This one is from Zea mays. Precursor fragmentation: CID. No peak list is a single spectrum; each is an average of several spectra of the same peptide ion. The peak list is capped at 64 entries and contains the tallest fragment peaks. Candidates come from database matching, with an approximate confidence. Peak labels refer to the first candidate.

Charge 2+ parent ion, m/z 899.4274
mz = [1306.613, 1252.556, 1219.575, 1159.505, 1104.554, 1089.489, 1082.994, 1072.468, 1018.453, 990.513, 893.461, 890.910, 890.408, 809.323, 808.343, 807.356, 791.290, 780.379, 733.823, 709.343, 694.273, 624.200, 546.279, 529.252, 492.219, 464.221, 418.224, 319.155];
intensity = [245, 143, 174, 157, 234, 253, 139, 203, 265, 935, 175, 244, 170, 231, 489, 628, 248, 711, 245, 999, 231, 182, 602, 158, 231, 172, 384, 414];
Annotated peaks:
319.155: y3
418.224: y4
546.279: y5
709.343: y6
780.379: y7
893.461: y8
990.513: y9
1104.554: y10
1219.575: y11
1306.613: y12
733.823: y13^2
807.356: y14^2
492.219: b4
694.273: b6
1018.453: b9
1089.489: b10
1252.556: b11
529.252: y5-NH3
791.290: b7-NH3
1072.468: b10-NH3
464.221: a4
890.408: prec-H2O^2
890.910: prec-NH3^2
Top hit: LAFC(cam)SDNPLAYQVGDK
ID confidence: secure, 99%
Modified residues: carbamidomethylation on C4
Elemental formula: C79H120N20O26S
Calculated mass: 1796.8403 Da
Share of listed intensity explained: 87%
Order not shown by the fragments: L1-A2, G14-K16